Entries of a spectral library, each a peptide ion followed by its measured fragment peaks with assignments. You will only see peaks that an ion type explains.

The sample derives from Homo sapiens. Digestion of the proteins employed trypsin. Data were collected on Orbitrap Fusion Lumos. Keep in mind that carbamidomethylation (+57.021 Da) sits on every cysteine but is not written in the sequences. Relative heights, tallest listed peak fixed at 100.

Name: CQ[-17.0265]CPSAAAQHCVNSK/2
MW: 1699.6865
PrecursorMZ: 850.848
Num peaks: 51
147.112 7 y1
157.096 6 PS-CO internal
185.091 6 PS internal
216.133 5 y2-H2O
234.144 27 y2
238.117 11 PSA-H2O internal
244.074 5 a2
256.127 9 PSA internal
272.069 35 b2
327.164 14 PSAA internal
331.161 7 y3-NH3
348.186 26 y3
404.104 11 a3
415.072 7 b3-NH3
432.099 100 b3
447.255 9 y4
507.742 5 y9++
526.261 7 PSAAAQ internal
529.152 5 b4
586.771 5 y11++
598.172 21 b5-H2O
607.285 27 y5
616.183 9 b5
626.791 7 y12-NH3++
635.302 51 y12++
669.209 23 b6-H2O
687.220 7 b6
706.808 5 y13-NH3++
715.314 9 y13++
727.315 5 y6-NH3
744.343 42 y6
758.257 11 b7
842.339 11 p-NH3++
854.392 5 y7-H2O
855.378 12 y7-NH3
872.401 18 y7
926.417 7 y8-NH3
943.438 49 y8
997.451 10 y9-NH3
1014.474 53 y9
1068.480 5 y10-NH3
1085.511 26 y10
1094.414 7 b10
1172.543 23 y11
1226.451 5 a11
1251.585 6 y12-H2O
1252.573 15 y12-NH3
1254.433 11 b11
1269.594 74 y12
1353.505 9 b12
1467.548 6 b13
Chance of being right: 90%

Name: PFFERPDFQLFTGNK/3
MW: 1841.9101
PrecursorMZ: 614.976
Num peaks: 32
147.112 16 y1
217.133 100 a2
244.129 11 y2-NH3
245.128 28 b2
249.123 7 FT internal
261.156 18 y2
301.150 5 y3-NH3
318.177 26 y3
402.199 5 y4-NH3
419.225 33 y4
433.218 7 FER internal
445.213 6 b7++
548.282 4 y5-H2O
566.292 24 y5
580.287 7 FFER internal
582.777 17 b9++
639.318 6 b10++
661.847 6 y11++
677.340 4 b5
679.375 14 y6
726.367 8 y12++
791.392 10 y13-NH3++
799.901 60 y13++
864.924 7 y14-NH3++
865.424 9 y14-NH3++ M+1
873.433 47 y14++
873.935 55 y14++ M+1
889.418 8 b7
954.502 9 y8
1036.488 7 b8
1164.546 15 b9
1277.631 8 b10
Chance of being right: 99%